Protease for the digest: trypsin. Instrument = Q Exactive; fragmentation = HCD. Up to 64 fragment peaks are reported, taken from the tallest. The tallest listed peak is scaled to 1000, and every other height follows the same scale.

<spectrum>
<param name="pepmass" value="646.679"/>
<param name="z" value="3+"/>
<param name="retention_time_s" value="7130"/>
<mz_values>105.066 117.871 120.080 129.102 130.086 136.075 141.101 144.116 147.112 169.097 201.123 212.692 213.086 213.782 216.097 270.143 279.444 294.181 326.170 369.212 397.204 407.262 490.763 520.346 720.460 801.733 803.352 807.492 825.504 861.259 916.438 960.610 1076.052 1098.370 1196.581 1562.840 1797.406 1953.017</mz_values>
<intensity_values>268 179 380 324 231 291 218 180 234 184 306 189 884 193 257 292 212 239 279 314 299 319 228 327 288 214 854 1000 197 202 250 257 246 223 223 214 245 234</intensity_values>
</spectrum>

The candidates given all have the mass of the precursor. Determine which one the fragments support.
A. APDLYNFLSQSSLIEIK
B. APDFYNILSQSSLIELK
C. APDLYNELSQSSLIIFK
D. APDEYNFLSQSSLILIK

C - APDLYNELSQSSLIIFK. b and y ions matched: 3 for A, 2 for B, 10 for C and 2 for D.

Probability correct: 99%
What each peak is: {"807.49": "y7", "213.09": "PD internal", "803.35": "b7", "120.08": "immonium F", "520.35": "y4", "129.10": "y1-H2O", "407.26": "y3", "369.21": "a4", "201.12": "LS internal", "397.20": "b4", "136.08": "immonium Y", "720.46": "y6", "326.17": "PDL internal", "216.10": "SQ internal", "916.44": "b8", "294.18": "y2", "147.11": "y1", "130.09": "y1-NH3", "141.10": "a2", "169.10": "b2"}